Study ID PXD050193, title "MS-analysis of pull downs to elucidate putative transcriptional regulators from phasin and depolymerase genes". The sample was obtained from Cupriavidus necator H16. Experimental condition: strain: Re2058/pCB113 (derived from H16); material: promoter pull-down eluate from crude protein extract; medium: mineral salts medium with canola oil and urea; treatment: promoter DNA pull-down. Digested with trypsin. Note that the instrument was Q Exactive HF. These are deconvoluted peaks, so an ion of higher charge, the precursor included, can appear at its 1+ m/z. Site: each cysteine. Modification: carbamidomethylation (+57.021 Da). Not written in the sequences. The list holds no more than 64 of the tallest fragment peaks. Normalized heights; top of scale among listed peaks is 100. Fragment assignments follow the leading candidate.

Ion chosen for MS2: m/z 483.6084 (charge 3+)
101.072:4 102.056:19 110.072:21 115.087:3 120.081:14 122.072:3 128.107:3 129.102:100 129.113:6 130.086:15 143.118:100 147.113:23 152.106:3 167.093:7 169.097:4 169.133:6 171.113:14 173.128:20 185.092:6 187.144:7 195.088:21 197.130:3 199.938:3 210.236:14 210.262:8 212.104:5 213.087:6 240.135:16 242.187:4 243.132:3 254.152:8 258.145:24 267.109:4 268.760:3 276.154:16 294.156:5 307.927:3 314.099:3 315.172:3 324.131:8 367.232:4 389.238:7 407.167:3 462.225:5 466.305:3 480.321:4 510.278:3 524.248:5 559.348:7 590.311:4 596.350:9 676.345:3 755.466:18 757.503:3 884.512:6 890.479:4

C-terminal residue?
Lysine, i.e. K.

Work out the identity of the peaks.
* 147.113 = y1
* 276.154 = y2
* 389.238 = y3
* 559.348 = y5
* 755.466 = y7
* 884.512 = y8
* 171.113 = b2
* 890.479 = b9
* 129.102 = y1-H2O
* 130.086 = y1-NH3
* 258.145 = y2-H2O
* 254.152 = b3-H2O
* 676.345 = b7-H2O
* 143.118 = a2
* 167.093 = internal GH-CO
* 169.133 = internal PV-CO
* 195.088 = internal GH
* 197.130 = internal PV
* 243.132 = internal IE
* 267.109 = internal HE
* 294.156 = internal VGH
* 324.131 = internal GHE
* 367.232 = internal PVGI
* 480.321 = internal PVGII
* 102.056 = imm E
* 110.072 = imm H

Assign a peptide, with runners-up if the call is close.
GLTVGHEPVGIIEK
Assignment confidence: 99%

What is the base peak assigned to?
Assignment for m/z 143.118: a2, i.e. the first 2 residues (GL), charge 1+, minus CO.